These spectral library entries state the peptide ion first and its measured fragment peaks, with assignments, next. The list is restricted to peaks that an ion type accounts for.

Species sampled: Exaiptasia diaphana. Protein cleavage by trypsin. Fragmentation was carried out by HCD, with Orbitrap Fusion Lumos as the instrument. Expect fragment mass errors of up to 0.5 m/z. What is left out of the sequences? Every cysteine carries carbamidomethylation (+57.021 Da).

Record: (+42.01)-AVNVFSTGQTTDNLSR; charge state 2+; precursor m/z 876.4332
120.13 14 Imm-F
175.09 16 y1
213.12 39 b2
244.14 11 y2-H2O
262.14 18 y2
327.14 100 b3
398.22 19 a4
426.21 75 b4
427.14 20 b4 iso1
489.23 28 y4
573.22 16 b5
604.26 13 y5
705.26 16 y6
789.30 10 y7-NH3
806.34 28 y7
807.28 11 y7 iso1
934.34 18 y8
946.37 11 b9
991.36 51 y9
992.34 28 y9 iso1
1092.38 35 y10
1093.35 23 y10 iso1
1179.42 64 y11
1180.40 49 y11 iso1
1326.44 48 y12
1327.46 41 y12 iso1
Assignment confidence: 99%

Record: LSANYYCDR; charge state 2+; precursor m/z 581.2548
136.08 56 Imm-Y
173.08 48 a2
175.09 60 y1
183.09 38 b2-H2O
201.08 61 b2
254.16 56 b3-H2O
272.15 32 b3
450.10 35 y3
572.33 56 precursor-H2O 2+
613.15 55 y4
776.18 51 y5
890.29 100 y6
891.29 54 y6 iso1
961.26 58 y7
962.27 39 y7 iso1
1048.28 43 y8
1049.28 34 y8 iso1
Assignment confidence: 99%